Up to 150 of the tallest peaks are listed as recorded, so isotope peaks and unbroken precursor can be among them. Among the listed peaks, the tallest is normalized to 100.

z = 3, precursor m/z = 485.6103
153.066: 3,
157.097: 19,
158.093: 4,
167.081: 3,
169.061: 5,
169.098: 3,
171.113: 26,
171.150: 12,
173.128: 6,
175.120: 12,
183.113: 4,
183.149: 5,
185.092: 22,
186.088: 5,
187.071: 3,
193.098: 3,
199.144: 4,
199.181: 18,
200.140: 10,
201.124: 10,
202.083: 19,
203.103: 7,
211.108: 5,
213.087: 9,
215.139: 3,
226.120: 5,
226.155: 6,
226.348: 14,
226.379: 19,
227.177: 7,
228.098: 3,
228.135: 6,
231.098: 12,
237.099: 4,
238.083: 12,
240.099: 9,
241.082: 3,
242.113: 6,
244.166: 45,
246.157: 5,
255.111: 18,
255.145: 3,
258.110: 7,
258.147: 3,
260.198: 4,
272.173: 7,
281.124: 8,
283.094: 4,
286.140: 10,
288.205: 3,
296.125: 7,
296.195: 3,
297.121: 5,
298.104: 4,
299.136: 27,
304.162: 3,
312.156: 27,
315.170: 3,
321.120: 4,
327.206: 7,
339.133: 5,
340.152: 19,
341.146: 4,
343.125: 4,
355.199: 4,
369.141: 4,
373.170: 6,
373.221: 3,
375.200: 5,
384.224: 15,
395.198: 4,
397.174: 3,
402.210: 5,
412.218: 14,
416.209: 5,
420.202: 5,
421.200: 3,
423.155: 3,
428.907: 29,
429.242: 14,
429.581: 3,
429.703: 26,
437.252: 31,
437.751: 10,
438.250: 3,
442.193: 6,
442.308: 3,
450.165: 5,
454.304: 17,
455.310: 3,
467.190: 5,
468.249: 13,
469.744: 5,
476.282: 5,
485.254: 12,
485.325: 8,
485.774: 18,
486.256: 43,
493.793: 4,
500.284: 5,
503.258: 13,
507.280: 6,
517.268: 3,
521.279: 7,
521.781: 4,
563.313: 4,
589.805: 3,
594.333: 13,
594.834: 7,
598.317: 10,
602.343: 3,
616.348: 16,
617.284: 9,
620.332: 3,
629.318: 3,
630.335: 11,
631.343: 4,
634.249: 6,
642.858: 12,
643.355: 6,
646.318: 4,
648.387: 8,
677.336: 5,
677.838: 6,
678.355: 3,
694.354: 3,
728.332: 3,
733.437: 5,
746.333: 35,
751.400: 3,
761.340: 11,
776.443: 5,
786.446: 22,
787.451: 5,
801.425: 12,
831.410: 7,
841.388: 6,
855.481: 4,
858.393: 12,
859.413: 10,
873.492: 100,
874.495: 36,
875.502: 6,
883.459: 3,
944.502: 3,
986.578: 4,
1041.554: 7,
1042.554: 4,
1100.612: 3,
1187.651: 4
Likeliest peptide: VAPSNLPQGHPLPK
P(correct): 99%
PTMs: none
Formula: C66H107N19O18
Mass error: +3.4 ppm
Intensity explained: 34%
Bond coverage: 9 of 13
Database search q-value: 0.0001
Protein: Uncharacterized protein C6orf132 (C6orf132, Q5T0Z8)
Location: 949-962
Measured neutral mass: 1453.809 Da
Residues the ladder does not order: V1-A2, G9-H10, P11-L12, P13-K14
Ions assigned: 171.113 = b2; 226.155 = y2-H2O; 244.166 = y2; 281.124 = int(PSN-H2O); 299.136 = int(PSN); 315.170 = int(SNL); 327.206 = a4; 355.199 = b4; 412.218 = int(PSNL); 420.202 = int(PQGH); 428.907 = y12 3+; 429.242 = y12 3+ iso1; 437.252 = y8 2+; 437.751 = y8 2+ iso1; 438.250 = y8 2+ iso2; 454.304 = y4; 455.310 = y4 iso1; 493.793 = y9 2+; 594.333 = y11 2+; 594.834 = y11 2+ iso1; 630.335 = int(PQGHPL); 631.343 = int(PQGHPL) iso1; 642.858 = y12 2+; 643.355 = y12 2+ iso1; 648.387 = y6; 776.443 = y7; 873.492 = y8; 874.495 = y8 iso1; 875.502 = y8 iso2; 986.578 = y9; 1100.612 = y10; 1187.651 = y11

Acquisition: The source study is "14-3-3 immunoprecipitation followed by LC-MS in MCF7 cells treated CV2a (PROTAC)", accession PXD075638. Biological source: Homo sapiens. Proteins were cut into peptides with trypsin. Instrument and fragmentation method: Orbitrap Exploris 480, HCD.